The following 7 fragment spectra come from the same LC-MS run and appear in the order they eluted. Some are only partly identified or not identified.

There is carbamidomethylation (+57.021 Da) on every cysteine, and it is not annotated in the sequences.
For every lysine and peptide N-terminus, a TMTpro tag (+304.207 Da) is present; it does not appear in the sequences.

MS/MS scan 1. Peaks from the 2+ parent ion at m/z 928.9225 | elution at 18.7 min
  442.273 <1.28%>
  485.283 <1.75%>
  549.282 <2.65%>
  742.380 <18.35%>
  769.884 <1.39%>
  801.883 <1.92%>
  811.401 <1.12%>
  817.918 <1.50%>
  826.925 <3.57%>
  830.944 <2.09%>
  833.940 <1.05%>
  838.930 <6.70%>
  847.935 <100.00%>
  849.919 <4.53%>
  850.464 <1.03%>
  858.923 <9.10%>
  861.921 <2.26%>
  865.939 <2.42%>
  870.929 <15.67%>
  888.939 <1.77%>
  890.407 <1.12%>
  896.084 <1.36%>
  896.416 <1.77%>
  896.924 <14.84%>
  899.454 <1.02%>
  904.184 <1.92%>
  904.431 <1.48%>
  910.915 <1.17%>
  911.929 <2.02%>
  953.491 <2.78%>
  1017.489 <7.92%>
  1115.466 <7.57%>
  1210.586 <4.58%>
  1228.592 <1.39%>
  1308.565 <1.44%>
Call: HAGGDS[+79.9663]QRDVM[+15.9949]QR - very likely
Peak annotations: [(442.273, "b1"), (485.283, "y4-CH4SO"), (549.282, "y4"), (742.380, "b5"), (811.401, "b6-H3PO4"), (896.924, "p-CH4SO++"), (1017.489, "y8-H3PO4"), (1115.466, "y8"), (1210.586, "b9-H3PO4"), (1308.565, "b9")]

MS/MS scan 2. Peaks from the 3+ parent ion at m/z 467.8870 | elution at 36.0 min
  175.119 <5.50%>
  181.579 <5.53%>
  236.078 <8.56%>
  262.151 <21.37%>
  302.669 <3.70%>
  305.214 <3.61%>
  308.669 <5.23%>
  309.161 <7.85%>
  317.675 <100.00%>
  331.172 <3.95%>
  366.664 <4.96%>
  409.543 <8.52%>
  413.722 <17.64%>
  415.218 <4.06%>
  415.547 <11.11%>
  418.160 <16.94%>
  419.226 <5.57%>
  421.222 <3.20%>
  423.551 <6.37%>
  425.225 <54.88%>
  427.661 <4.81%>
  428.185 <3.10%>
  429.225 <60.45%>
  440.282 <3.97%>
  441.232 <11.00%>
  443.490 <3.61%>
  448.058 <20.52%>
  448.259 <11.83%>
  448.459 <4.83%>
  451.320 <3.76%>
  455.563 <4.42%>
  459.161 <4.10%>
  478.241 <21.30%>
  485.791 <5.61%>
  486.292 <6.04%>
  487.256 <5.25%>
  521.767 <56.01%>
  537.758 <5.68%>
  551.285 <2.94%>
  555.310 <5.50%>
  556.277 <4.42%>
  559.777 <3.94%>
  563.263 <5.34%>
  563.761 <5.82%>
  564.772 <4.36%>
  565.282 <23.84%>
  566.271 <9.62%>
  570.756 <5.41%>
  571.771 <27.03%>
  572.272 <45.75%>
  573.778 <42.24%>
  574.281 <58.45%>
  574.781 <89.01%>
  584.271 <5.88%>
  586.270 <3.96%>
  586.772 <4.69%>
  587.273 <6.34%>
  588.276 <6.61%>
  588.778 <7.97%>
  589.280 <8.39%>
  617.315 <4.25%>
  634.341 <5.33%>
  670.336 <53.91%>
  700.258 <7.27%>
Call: YSDRFS[+79.9663]SR - near certain
Peak annotations: [(175.119, "y1"), (262.151, "y2"), (305.214, "whole tag"), (317.675, "y5-H3PO4++"), (331.172, "y3-H3PO4"), (366.664, "y5++"), (413.722, "b4++"), (440.282, "a1"), (478.241, "y4-H3PO4"), (487.256, "b5++"), (521.767, "b6-H3PO4++"), (555.310, "b2"), (565.282, "b7-H3PO4++"), (570.756, "b6++"), (634.341, "y5-H3PO4"), (670.336, "b3")]

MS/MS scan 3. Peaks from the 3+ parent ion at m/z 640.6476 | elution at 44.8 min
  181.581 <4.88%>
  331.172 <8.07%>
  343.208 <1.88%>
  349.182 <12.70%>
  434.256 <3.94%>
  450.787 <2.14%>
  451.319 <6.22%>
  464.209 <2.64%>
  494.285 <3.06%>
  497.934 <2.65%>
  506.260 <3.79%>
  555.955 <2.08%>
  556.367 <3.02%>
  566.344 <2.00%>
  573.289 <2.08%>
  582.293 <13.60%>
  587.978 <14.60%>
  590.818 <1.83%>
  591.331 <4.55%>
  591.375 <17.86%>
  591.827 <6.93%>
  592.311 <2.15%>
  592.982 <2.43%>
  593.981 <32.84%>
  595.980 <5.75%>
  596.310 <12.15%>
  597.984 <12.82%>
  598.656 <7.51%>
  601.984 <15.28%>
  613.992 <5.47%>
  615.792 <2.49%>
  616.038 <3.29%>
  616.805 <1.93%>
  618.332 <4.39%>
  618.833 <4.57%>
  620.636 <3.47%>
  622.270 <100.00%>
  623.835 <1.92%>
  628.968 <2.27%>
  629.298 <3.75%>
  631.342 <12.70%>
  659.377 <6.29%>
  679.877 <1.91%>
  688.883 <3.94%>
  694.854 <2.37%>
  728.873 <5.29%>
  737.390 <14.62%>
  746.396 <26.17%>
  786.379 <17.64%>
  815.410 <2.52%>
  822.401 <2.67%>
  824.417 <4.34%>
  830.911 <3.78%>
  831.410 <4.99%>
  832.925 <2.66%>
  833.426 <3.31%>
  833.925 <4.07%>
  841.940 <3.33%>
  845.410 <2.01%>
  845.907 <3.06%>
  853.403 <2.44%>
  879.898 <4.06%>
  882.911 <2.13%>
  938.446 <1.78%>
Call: ERS[+79.9663]PGRLFEDSSR - near certain
Peak annotations: [(331.172, "y3-H2O"), (349.182, "y3"), (434.256, "b1"), (464.209, "y4"), (573.289, "y10-H2O++"), (582.293, "y10++"), (616.805, "y11-H3PO4++"), (659.377, "b3-H3PO4"), (679.877, "b9-H3PO4++"), (694.854, "y12-H3PO4++"), (737.390, "b10-H3PO4++"), (786.379, "b10++"), (824.417, "b12-H3PO4++"), (853.403, "y7")]

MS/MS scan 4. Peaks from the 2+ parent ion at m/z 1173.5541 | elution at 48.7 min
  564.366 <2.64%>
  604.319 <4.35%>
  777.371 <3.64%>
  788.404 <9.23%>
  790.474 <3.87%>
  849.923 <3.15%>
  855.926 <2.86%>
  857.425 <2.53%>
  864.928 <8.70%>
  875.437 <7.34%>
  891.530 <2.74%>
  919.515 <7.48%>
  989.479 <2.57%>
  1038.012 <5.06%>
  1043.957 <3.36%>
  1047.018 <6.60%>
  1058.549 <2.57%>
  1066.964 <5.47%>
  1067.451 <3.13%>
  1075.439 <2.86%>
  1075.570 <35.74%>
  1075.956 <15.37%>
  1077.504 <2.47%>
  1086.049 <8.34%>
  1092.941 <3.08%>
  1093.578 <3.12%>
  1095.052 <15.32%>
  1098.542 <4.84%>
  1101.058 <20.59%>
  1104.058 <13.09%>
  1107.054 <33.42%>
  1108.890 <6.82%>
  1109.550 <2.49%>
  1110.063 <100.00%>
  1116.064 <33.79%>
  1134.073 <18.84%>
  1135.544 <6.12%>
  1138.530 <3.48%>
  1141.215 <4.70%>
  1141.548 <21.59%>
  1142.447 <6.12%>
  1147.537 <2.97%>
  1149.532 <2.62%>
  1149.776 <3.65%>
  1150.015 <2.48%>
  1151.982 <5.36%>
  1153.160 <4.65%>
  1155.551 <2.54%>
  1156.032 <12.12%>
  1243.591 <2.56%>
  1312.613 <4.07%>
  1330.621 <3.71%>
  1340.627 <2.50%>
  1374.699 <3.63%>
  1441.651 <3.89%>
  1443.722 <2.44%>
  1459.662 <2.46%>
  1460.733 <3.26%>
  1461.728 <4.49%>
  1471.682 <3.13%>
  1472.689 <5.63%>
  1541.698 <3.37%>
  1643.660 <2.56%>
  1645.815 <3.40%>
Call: SEIRESSPS[+79.9663]NSPSPQGFR - toss-up; alternatively SEIRESS[+79.9663]PSNSPSPQGFR - long shot
Localization is not certain.
Peak annotations under the best match: [(604.319, "y5"), (788.404, "y7"), (790.474, "b4"), (857.425, "y8-H2O"), (875.437, "y8"), (919.515, "b5"), (989.479, "y9"), (1075.570, "b7-H2O"), (1093.578, "b7"), (1155.551, "y11-H3PO4"), (1460.733, "b11-H3PO4"), (1461.728, "b11-H3PO4 iso1"), (1471.682, "b10")]

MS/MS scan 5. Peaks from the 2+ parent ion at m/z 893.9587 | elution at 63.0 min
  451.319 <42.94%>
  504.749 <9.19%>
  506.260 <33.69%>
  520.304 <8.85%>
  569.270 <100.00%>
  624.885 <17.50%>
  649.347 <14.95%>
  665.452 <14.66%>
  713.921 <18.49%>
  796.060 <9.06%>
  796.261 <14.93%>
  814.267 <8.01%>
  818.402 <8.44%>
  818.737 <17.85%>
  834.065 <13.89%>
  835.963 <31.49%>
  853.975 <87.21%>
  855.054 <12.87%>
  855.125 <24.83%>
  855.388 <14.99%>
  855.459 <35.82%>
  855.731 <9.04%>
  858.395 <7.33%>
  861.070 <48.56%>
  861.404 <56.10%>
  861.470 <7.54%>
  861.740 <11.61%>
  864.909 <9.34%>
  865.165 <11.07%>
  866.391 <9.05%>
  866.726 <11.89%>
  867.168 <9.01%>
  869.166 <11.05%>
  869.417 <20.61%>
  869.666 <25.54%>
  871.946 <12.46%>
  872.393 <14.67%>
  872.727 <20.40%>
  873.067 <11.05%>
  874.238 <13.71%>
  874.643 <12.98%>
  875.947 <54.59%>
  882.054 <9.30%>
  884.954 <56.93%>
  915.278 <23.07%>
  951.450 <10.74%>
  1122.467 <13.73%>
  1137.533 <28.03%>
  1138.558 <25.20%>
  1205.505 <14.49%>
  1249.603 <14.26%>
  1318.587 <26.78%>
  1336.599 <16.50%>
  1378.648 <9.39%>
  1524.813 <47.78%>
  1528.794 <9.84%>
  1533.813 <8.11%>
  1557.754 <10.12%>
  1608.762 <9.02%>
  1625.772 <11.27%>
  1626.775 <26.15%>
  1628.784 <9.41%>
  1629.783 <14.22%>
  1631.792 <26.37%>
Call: SQETY[+79.9663]ETLK - near certain
Peak annotations: [(451.319, "y1"), (520.304, "b2"), (649.347, "b3"), (665.452, "y3"), (884.954, "p-H2O++"), (1122.467, "b6"), (1205.505, "b7-H2O"), (1249.603, "y7-H2O"), (1318.587, "b8-H2O"), (1336.599, "b8"), (1378.648, "y8-NH3")]

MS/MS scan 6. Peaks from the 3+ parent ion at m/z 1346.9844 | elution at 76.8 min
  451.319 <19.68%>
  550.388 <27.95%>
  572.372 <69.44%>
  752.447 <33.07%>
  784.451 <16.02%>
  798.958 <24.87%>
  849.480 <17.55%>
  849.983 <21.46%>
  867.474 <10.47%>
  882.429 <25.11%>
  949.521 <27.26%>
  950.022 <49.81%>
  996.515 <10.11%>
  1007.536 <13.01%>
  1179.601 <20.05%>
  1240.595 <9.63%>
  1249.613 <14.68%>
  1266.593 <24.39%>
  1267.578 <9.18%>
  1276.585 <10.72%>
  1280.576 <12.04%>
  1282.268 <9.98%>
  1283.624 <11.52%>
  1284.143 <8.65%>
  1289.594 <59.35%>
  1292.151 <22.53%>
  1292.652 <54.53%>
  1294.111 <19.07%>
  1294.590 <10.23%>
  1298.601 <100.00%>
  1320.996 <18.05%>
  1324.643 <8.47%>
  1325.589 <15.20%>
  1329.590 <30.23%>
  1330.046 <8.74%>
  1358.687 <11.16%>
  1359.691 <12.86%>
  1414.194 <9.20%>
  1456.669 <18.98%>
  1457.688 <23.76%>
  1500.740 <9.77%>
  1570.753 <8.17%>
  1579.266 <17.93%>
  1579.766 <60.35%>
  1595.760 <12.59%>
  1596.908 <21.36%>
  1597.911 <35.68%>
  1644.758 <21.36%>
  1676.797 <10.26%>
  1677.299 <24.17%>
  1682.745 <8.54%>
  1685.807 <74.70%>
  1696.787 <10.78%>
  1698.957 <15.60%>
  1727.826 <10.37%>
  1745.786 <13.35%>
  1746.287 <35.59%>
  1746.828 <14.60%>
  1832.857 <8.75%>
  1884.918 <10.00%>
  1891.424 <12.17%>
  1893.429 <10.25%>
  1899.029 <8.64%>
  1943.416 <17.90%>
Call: ALT[+79.9663]PDSASSGANPESQEDAETPAKEDSDVK - very likely
Peak annotations: [(451.319, "y1"), (550.388, "y2"), (572.372, "b3-H3PO4"), (752.447, "y4"), (784.451, "b5-H3PO4"), (798.958, "y9++"), (849.480, "y10++"), (849.983, "y10++ iso1"), (867.474, "y5"), (882.429, "b5"), (949.521, "y12++"), (950.022, "y12++ iso1"), (996.515, "y6"), (1292.151, "y18++"), (1292.652, "y18++ iso1"), (1358.687, "b12-H3PO4"), (1359.691, "b12-H3PO4 iso1"), (1456.669, "b12"), (1570.753, "y25-NH3++"), (1579.266, "y25++"), (1579.766, "y25++ iso1"), (1596.908, "y9"), (1597.911, "y9 iso1"), (1676.797, "y27-NH3++"), (1677.299, "y27-NH3++ iso1"), (1682.745, "b14")]

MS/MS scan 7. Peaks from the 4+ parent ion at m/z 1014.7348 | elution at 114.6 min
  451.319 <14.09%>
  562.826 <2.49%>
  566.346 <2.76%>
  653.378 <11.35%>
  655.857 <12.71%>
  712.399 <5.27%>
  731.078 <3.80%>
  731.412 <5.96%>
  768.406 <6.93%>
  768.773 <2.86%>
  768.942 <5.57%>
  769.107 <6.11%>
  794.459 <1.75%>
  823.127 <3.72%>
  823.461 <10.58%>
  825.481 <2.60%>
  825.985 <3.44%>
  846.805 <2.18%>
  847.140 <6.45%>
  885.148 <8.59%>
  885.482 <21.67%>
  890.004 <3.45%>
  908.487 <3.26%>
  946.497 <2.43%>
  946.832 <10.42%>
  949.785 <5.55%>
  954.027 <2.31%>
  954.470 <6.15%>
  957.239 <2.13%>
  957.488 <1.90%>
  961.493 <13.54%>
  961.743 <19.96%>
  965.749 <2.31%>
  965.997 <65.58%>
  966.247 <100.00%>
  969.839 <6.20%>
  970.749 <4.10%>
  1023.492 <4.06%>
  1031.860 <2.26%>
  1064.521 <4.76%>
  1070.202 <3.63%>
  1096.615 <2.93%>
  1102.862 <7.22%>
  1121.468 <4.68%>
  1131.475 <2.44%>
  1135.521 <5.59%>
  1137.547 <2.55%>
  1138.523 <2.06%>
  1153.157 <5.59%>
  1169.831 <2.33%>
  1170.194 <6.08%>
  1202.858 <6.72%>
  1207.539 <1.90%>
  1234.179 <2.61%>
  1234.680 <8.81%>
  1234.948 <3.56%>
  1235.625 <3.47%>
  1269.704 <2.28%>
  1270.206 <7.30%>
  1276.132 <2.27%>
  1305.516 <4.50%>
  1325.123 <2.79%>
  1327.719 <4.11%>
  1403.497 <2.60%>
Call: EKEEADLLLEQQRLYADS[+79.9663]DS[+79.9663]GEDSDK - near certain
Peak annotations: [(451.319, "y1"), (562.826, "b4++"), (566.346, "y2"), (653.378, "y3"), (655.857, "b6++"), (712.399, "b7++"), (731.078, "b13+++"), (731.412, "b13+++ iso1"), (768.406, "y4"), (768.773, "b14+++"), (768.942, "b8++"), (769.107, "b14+++ iso1"), (823.127, "b15+++"), (823.461, "b15+++ iso1"), (825.481, "b9++"), (825.985, "b9++ iso1"), (846.805, "b16+++"), (847.140, "b16+++ iso1"), (885.148, "b17+++"), (885.482, "b17+++ iso1"), (890.004, "b10++"), (954.027, "b11++"), (954.470, "y6"), (1023.492, "y7-H3PO4"), (1121.468, "y7"), (1138.523, "y8-H3PO4"), (1234.179, "b15++"), (1269.704, "b16++"), (1305.516, "y9-H3PO4"), (1403.497, "y9")]

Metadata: Sample source (organism): Mus musculus. Sample details: material: bone marrow-derived macrophages. Peptides were generated by digestion with trypsin. Spectra from Orbitrap Eclipse, fragmentation method CID.